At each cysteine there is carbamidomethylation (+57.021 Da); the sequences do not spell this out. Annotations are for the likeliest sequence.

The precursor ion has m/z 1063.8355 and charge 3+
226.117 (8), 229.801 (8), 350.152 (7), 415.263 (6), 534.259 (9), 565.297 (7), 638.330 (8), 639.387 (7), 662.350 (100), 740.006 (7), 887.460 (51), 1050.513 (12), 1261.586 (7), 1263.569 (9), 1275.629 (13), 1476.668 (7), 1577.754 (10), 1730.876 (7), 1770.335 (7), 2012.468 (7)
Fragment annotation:
565.297  y5
662.350  y6 +P
887.460  y8 +PQ
1050.513  y9 +Y
1275.629  y11 +PQ
1577.754  y15
350.152  b3 +MAF
1263.569  b12
226.117  internal PQ
What it could be:
#1 MAFPSEVGPSPYYSVTGSGPQYPQPPTGYK [very likely]
Backbone bonds with an ion: 8 of 29 | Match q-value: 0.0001 | Protein: Zinc finger (CCCH type) motif-containing protein (TGGT1_268570, S7V581) | Location: 106-135 | Taxon: Toxoplasma gondii | Observed mass: 3188.485 Da | Residues whose order the peaks leave open: M1-F3, P4-Y12, Y13-V15, T16-G19, P20-Q21, P23-Q24, P26-K30

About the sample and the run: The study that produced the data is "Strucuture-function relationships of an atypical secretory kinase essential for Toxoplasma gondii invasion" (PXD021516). The sample was sourced from Toxoplasma gondii GT1. Toxoplasma gondii tachyzoites with the rhoptry kinase RON13 knocked down were compared with parental parasites. RON4 was immunoprecipitated and analysed by mass spectrometry to study the RON complex. The study aims to show how RON13 affects phosphorylation and invasion. Cleaved with trypsin. The spectra were recorded on Q Exactive Plus.